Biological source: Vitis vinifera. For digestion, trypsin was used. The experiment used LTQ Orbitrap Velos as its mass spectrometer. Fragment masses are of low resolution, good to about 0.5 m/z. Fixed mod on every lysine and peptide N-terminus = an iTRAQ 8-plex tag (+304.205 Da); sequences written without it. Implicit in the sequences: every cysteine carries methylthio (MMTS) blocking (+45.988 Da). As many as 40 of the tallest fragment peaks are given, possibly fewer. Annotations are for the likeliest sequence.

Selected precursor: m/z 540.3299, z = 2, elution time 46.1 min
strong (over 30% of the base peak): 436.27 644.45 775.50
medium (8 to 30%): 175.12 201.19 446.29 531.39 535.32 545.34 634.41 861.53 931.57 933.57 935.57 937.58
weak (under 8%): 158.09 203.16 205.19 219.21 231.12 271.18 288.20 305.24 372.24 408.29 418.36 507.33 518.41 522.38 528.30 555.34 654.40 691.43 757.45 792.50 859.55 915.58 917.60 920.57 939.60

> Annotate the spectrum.
- y1-NH3, 158.09
- y1, 175.12
- y2-NH3, 271.18
- y2, 288.20
- y3-NH3, 372.24
- a1, 408.29
- b1, 436.27
- y4, 446.29
- a2, 507.33
- y5-NH3, 528.30
- parent-H2O(2+), 531.39
- b2, 535.32
- y5, 545.34
- b3, 634.41
- y6, 644.45
- b4, 691.43
- b5, 792.50

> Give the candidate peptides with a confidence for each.
MVVGTLR
Confidence: 0.99

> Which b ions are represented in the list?
b1, b2, b3, b4 and b5.